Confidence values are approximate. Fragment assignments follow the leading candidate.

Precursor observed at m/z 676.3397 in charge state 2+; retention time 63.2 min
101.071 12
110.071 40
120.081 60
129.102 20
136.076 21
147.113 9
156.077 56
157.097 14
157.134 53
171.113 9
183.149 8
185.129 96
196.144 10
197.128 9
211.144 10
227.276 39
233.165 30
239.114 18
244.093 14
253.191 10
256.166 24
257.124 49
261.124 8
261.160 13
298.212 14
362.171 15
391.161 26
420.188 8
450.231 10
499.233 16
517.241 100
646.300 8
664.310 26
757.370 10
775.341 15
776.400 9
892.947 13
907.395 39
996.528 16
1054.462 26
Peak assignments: {"y1 +H": 156.077, "y2 +T": 257.124, "y3 +Y": 420.188, "y4 +P": 517.241, "y5 +F": 664.310, "y7 +DQ": 907.395, "y8 +F": 1054.462, "b2 +LA": 185.129, "b3 +L": 298.212, "y2-18": 239.114, "y4-18": 499.233, "y5-18": 646.300, "y6-17": 775.341, "a2": 157.134, "internal-LF-28": 233.165, "internal-DQ": 244.093, "internal-PY": 261.124, "internal-LF": 261.160, "internal-PYT": 362.171, "internal-FDQ": 391.161, "Imm-Q": 101.071, "Imm-H": 110.071, "Imm-F": 120.081, "Imm-Y": 136.076}
Best candidate: LALFDQFPYTH - 99%
Theoretical neutral mass: 1350.6608 Da | Mass error: +3.0 ppm | Explained intensity: 78% | Bonds covered: 8 of 10 | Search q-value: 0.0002 | Order not fixed by the main ion series: L1-A2, D5-Q6

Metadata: Protein cleavage by trypsin. Fragmented using HCD.